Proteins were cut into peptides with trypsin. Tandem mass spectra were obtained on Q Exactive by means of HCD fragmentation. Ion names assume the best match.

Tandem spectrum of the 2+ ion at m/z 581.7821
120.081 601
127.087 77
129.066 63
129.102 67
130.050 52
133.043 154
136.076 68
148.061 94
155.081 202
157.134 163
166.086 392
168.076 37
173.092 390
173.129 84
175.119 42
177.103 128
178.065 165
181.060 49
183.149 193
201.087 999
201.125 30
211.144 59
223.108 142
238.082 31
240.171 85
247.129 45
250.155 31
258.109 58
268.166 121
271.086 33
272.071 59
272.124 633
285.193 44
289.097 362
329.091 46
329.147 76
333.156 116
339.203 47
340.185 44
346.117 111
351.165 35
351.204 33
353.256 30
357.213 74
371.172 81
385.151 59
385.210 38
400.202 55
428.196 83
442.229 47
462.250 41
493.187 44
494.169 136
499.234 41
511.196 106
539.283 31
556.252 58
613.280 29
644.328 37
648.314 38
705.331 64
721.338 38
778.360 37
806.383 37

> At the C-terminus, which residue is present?
Phenylalanine, i.e. F.

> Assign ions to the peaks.
166.09: y1 | 223.11: y2 | 351.17: y3 | 511.20: y4 | 721.34: y6 | 778.36: y7 | 201.09: b2 | 272.12: b3 | 385.21: b4 | 442.23: b5 | 539.28: b6 | 333.16: y3-H2O | 493.19: y4-H2O | 494.17: y4-NH3 | 173.09: a2 | 357.21: a4 | 127.09: int. GP-CO | 155.08: int. GP | 183.15: int. PI-CO | 211.14: int. PI | 268.17: int. IGP | 289.10: int. C[+57.0215]Q | 339.20: int. AIGP | 346.12: int. C[+57.0215]QG | 371.17: int. PIC[+57.0215] | 428.20: int. GPIC[+57.0215] | 499.23: int. PIC[+57.0215]Q | 556.25: int. PIC[+57.0215]QG | 120.08: Imm-F | 133.04: Imm-C(cam)

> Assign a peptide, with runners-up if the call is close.
1. AEAIGPIC[+57.0215]QGF, near certain